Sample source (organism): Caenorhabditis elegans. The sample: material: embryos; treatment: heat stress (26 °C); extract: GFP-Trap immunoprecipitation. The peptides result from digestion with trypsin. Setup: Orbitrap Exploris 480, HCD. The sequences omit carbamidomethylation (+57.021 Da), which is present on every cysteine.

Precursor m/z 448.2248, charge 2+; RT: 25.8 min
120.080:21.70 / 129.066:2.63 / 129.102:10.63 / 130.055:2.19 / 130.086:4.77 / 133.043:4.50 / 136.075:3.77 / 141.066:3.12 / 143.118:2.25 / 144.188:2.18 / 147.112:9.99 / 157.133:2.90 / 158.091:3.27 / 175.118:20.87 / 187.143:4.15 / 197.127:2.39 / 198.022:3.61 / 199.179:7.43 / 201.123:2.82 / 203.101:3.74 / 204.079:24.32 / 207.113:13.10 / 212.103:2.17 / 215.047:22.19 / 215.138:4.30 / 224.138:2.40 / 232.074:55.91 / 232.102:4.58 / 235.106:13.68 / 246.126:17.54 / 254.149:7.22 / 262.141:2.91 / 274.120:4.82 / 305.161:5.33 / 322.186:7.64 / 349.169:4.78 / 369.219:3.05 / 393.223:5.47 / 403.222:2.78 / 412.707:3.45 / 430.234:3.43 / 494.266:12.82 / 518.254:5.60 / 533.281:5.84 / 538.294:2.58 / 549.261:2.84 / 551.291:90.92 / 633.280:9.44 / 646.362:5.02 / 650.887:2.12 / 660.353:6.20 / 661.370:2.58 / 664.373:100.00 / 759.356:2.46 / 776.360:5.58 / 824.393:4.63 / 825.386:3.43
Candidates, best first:
* ACLGTAFR 99%
PTMs: only the fixed ones
Species: Caenorhabditis elegans
Annotated peaks:
175.118 → y1
322.186 → y2
393.223 → y3
494.266 → y4
551.291 → y5
664.373 → y6
824.393 → y7
412.707 → y7²⁺
232.074 → b2
158.091 → y1-NH3
305.161 → y2-NH3
533.281 → y5-H2O
646.362 → y6-H2O
204.079 → a2
246.126 → int(CL-CO)
274.120 → int(CL)
120.080 → Imm-F
133.043 → Imm-C(cam)